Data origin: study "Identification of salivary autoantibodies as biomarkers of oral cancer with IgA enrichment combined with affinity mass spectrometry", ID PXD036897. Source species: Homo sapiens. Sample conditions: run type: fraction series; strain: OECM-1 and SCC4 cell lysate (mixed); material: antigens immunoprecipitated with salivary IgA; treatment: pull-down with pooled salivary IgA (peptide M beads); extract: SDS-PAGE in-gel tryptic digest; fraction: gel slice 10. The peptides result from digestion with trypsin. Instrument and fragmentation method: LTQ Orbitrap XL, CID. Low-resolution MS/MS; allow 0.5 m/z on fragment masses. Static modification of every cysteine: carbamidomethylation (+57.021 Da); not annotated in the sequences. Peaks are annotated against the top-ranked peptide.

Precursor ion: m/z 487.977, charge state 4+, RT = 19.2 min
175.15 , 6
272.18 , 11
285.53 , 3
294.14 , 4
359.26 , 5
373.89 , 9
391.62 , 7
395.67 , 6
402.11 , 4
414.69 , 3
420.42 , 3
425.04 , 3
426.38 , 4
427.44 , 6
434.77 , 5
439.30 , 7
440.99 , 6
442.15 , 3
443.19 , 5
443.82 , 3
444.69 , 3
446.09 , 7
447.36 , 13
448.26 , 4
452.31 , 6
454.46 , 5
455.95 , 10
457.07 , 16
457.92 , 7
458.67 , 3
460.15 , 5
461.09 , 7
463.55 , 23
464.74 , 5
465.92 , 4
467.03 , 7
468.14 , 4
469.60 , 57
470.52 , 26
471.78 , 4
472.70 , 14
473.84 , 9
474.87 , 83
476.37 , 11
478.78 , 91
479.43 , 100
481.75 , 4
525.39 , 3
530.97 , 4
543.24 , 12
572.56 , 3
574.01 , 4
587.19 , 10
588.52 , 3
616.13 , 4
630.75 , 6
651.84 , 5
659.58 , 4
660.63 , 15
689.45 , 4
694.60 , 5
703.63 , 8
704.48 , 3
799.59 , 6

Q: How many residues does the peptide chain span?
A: The peptide has 16 residues.

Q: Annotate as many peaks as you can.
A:
- 175.15: y1 +R
- 359.26: y3 +IA
- 587.19: y5 +VE
- 660.63: y11++
- 457.07: b4-NH3

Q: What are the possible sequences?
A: (ac)-MEGNRDEAEKCVEIAR (very likely, 95%)